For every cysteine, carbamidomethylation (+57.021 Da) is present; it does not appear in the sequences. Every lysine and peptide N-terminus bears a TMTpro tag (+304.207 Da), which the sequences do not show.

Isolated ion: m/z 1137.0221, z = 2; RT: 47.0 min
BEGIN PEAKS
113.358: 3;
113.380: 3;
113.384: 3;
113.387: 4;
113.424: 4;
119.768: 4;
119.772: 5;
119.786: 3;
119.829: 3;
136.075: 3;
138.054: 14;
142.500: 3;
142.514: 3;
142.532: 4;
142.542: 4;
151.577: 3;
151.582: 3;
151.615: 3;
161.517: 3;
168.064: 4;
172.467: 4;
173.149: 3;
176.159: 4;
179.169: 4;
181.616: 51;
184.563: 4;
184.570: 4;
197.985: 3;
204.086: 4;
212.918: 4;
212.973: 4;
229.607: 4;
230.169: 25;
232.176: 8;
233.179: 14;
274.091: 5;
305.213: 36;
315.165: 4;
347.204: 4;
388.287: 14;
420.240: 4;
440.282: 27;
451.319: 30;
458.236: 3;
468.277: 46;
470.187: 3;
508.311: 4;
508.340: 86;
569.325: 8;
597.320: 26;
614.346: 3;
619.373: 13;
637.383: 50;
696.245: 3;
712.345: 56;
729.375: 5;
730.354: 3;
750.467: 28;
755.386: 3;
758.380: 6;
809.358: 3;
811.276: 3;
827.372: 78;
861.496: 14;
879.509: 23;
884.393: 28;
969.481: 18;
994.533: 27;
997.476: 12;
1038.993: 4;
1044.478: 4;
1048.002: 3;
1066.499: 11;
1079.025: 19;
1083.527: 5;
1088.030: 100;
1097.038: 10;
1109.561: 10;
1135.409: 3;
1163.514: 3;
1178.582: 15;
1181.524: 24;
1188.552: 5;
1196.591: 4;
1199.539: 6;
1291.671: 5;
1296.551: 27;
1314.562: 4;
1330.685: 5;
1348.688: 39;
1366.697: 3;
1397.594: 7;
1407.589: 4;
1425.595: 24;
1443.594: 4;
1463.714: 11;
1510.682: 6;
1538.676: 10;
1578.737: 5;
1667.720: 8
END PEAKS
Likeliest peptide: YEDDGIS(ph)DDEIEGK
Confidence: 0.99
Calculated monoisotopic mass: 2272.0281 Da
Precursor error: +0.7 ppm
Explained intensity: 70%
Backbone bonds with an ion: 13 of 13
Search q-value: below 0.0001
Protein match: Lysine-specific demethylase 2A (KDM2A, Q9Y2K7)
Residues: 22-35
Measured neutral mass: 2272.030 Da
Ions assigned:
m/z 136.075: imm(Y)
m/z 305.213: tag ion
m/z 440.282: a1
m/z 451.319: y1
m/z 468.277: b1
m/z 508.340: y2
m/z 569.325: a2
m/z 597.320: b2
m/z 619.373: y3-H2O
m/z 637.383: y3
m/z 712.345: b3
m/z 750.467: y4
m/z 809.358: b4-H2O
m/z 827.372: b4
m/z 861.496: y5-H2O
m/z 879.509: y5
m/z 884.393: b5
m/z 969.481: a6
m/z 994.533: y6
m/z 997.476: b6
m/z 1066.499: b7-H3PO4
m/z 1088.030: prec-H3PO4^2
m/z 1109.561: y7
m/z 1178.582: y8-H3PO4
m/z 1181.524: b8-H3PO4
m/z 1291.671: y9-H3PO4
m/z 1296.551: b9-H3PO4
m/z 1348.688: y10-H3PO4
m/z 1425.595: b10-H3PO4
m/z 1463.714: y11-H3PO4
m/z 1538.676: b11-H3PO4
m/z 1578.737: y12-H3PO4
m/z 1667.720: b12-H3PO4

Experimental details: Origin (species): Homo sapiens. Recorded for this sample: strain: RPE1; material: cells; tmt mix: wild type and Cdh1 mutant, barasertib and untreated. Enzyme: trypsin. Precursors were fragmented using HCD; instrument: Orbitrap Eclipse.